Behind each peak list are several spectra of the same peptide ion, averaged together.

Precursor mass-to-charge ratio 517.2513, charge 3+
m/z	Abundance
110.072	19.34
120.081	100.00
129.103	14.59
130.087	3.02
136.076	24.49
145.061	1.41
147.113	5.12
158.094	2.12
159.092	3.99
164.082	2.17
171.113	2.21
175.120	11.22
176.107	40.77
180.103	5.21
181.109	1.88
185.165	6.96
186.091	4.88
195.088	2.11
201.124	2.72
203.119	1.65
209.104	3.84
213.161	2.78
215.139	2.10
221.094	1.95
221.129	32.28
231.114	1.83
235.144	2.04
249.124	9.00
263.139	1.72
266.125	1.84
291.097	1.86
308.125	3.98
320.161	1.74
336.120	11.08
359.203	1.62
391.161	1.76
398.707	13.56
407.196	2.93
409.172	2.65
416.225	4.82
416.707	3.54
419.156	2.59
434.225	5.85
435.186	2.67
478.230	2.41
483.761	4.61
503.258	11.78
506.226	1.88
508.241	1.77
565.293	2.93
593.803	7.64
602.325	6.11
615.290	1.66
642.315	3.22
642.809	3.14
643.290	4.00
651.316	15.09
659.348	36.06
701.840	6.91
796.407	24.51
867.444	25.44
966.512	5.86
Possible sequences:
1. FTN(deam)GYVAHGVSGPSR	almost certain
PTMs: deamidation on N3
Calculated monoisotopic mass: 1548.7321 Da
Species: Escherichia coli
Residues whose order the peaks leave open: P13-S14
Fragment annotation: 120.081 is immonium F | 659.348 is y7 | 221.129 is a2 | 867.444 is y9 | 796.407 is y8 | 136.076 is immonium Y | 110.072 is immonium H | 651.316 is y13++ | 398.707 is y8++ | 503.258 is y5 | 175.120 is y1 | 336.120 is internal-N(deam)GY | 249.124 is b2 | 593.803 is y12++ | 701.840 is y14++ | 602.325 is y6 | 966.512 is y10 | 434.225 is y9++ | 416.225 is y4 | 483.761 is y10++ | 209.104 is internal-AH | 642.315 is y7-NH3 | 642.809 is y13-NH3++ | 565.293 is y11++ | 435.186 is internal-N(deam)GYV | 171.113 is internal-VA | 158.094 is y1-NH3 | 195.088 is internal-HG | 235.144 is internal-YV-CO | 221.094 is internal-GY | 181.109 is internal-AH-CO | 266.125 is internal-AHG | 231.114 is b2-H2O | 320.161 is internal-GYV | 263.139 is internal-YV | 359.203 is y3 | 145.061 is internal-SG

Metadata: organism=Escherichia coli. Fragmentation: HCD.